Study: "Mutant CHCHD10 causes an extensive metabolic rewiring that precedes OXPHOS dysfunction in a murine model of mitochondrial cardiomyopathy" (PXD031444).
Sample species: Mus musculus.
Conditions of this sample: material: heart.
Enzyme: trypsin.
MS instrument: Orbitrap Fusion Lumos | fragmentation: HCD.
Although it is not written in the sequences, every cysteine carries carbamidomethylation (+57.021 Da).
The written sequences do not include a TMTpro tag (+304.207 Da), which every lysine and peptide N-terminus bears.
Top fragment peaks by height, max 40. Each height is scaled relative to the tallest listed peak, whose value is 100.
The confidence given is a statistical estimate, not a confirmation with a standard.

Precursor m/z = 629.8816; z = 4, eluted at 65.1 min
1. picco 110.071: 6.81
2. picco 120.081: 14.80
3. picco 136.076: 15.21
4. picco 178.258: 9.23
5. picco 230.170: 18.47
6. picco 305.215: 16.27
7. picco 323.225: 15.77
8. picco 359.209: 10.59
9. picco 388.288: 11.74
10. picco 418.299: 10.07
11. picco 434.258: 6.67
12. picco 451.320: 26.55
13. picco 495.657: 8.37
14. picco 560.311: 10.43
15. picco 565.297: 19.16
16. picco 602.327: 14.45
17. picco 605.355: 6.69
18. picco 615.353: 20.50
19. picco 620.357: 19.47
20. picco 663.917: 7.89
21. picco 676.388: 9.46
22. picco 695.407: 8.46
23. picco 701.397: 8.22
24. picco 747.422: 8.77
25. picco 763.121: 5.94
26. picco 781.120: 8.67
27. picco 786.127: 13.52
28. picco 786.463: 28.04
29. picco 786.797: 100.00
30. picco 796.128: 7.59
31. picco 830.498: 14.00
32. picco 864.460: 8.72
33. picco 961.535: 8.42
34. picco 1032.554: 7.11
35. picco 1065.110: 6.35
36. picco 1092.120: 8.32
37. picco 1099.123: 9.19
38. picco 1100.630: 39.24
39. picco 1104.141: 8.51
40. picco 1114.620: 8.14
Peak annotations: 451.320 y1 +K, 495.657 y8^3, 418.299 b1 +I, 676.388 b3 +EE, 747.422 b4 +A, 1032.554 b7 +LGD, 120.081 imm F, 305.215 cleaved tag
Peptide: IEEALGDKAVFAGRK [90%]
Mods: only the fixed ones
Chemical formula: C95[13C]21H193N23[15N]6O31
Error: +1.2 ppm
Intensity explained: 17%
Backbone bonds with an ion: 5 of 14
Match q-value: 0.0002
Organism: Mus musculus
Measured neutral mass: 2515.497 Da
Residues whose order the peaks leave open: L5-D7, K8-R14